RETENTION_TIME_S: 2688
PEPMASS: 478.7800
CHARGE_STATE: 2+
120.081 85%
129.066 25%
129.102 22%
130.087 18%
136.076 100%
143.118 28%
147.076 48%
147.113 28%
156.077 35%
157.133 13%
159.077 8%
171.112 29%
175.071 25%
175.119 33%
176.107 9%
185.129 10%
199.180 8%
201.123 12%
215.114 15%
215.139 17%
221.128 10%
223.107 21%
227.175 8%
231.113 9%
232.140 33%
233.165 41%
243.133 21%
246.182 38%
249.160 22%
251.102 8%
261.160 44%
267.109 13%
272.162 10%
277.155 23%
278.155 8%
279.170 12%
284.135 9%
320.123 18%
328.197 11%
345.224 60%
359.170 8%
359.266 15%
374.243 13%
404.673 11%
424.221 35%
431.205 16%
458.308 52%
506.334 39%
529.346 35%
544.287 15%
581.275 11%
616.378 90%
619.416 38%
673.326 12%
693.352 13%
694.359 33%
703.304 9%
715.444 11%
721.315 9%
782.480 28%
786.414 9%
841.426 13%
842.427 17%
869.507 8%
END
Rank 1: SSYLFIVK - 99%
Chemical formula: C47H73N9O12 | Theoretical neutral mass: 955.5379 Da | Precursor error: +7.9 ppm | Explained intensity: 37% | Bond coverage: 7 of 7 | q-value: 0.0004 | Source protein: Sodium-coupled neutral amino acid symporter 2 (SLC38A2, Q96QD8) | Protein's organism: Homo sapiens | Observed mass: 955.545 Da | Cleavage: one end was not made by the enzyme
Peak labels:
y1	147.113
y2	246.182
y3	359.266
y4	506.334
y5	619.416
y6	782.480
y7	869.507
b2	175.071
y1-H2O	129.102
y1-NH3	130.087
b3-H2O	320.123
a2	147.076
int. LFI	374.243
int. YLF	424.221
immonium F	120.081
immonium Y	136.076

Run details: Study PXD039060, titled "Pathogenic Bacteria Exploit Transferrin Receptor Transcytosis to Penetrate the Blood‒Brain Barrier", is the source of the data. The sample analysed here came from Homo sapiens. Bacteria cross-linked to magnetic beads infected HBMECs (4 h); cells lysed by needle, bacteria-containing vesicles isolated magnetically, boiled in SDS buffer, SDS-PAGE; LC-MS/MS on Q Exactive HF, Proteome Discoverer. Peptides were generated by digestion with trypsin. The spectra come from Q Exactive HF, and fragmentation was by HCD.